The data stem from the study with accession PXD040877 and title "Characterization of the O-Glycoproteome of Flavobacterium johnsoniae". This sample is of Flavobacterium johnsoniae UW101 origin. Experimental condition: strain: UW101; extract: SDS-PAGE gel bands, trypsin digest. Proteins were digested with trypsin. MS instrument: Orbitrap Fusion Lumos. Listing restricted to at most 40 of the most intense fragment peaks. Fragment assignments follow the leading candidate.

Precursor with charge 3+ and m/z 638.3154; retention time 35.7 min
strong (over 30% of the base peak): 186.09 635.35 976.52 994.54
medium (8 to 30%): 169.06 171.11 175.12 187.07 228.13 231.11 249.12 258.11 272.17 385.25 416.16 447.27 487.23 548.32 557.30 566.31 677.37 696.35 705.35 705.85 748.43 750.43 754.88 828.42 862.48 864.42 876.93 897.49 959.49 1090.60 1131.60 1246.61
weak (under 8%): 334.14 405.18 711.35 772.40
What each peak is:
- y1, 175.12
- y4, 447.27
- y6, 750.43
- y7, 897.49
- y8, 994.54
- y9, 1131.60
- y9++, 566.31
- y11++, 705.35
- y12++, 754.88
- y13++, 828.42
- b3, 258.11
- b4, 405.18
- y9-H2O++, 557.30
- y11-H2O++, 696.35
- internal-GE-H2O, 169.06
- internal-GE, 187.07
- internal-GEF, 334.14
- internal-YDH, 416.16
- y11++ M+1, 705.85
Peptide call: AGEFVYDHPFLW[Trp->Kynurenin]GSKR - fairly high
Mods: oxidation to kynurenine on W12 | Elemental formula: C90H125N23O24 | Monoisotopic mass: 1911.9268 Da | Precursor error: -1.3 ppm | Matched intensity: 49% | Bond coverage: 9 of 15 | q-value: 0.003 | Source protein: cytochrome-c oxidase (Fjoh_2537, A5FGW0) | Protein positions: 573-588